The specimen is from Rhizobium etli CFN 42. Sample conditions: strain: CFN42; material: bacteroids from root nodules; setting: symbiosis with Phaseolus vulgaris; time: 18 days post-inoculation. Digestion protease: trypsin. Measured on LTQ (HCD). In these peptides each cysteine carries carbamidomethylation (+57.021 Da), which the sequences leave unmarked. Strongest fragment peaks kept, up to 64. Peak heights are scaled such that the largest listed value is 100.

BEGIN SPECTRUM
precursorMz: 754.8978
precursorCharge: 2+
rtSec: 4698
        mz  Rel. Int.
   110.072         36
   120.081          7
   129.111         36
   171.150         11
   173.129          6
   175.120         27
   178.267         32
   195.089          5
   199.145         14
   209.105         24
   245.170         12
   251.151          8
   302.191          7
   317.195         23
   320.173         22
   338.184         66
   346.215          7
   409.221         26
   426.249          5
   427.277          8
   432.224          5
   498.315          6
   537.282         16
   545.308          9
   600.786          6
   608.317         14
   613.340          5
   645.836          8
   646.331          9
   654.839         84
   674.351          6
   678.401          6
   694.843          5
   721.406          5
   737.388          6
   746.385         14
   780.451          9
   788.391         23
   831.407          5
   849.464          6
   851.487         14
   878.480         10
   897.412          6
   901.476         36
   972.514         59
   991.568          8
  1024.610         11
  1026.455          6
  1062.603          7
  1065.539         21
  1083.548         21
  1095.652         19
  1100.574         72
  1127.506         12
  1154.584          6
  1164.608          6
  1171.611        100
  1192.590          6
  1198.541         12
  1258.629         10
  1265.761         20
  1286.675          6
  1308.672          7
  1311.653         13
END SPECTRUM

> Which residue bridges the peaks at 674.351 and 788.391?
Observed difference: 114.040. Matching residue: asparagine (N). Residue mass: 114.043.

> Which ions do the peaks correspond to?
* 175.12 = y1 +R
* 317.20 = y3 +AA
* 432.22 = y4 +D
* 545.31 = y5 +L
* 674.35 = y6 +E
* 788.39 = y7 +N
* 901.48 = y8 +L
* 972.51 = y9 +A
* 1100.57 = y10 +Q
* 1171.61 = y11 +A
* 1308.67 = y12 +H
* 654.84 = y12^2
* 338.18 = b3 +SLH
* 409.22 = b4 +A
* 537.28 = b5 +Q
* 608.32 = b6 +A
* 721.41 = b7 +L
* 1192.59 = b11
* 1083.55 = y10-NH3
* 1154.58 = y11-NH3
* 645.84 = y12-H2O^2
* 646.33 = y12-NH3^2
* 320.17 = b3-H2O
* 173.13 = a2
* 1164.61 = a11
* 746.39 = precursor-NH3^2
* 209.11 = int. HA
* 251.15 = int. LH
* 110.07 = imm(H)

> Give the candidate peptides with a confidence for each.
1) SLHAQALNELDAAR, 99%

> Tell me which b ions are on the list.
b3, b4, b5, b6, b7 and b11.

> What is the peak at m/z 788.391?
The peak at m/z 788.391 is the ion y7, which here means the last 7 residues (NELDAAR), charge 1+.

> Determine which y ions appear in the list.
y1, y3, y4, y5, y6, y7, y8, y9, y10, y11 and y12.

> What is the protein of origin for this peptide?
Oxygen-dependent transcriptional regulator protein, Fnr/CRP family (RHE_PD00216, Q79BF3), residues 136 to 149.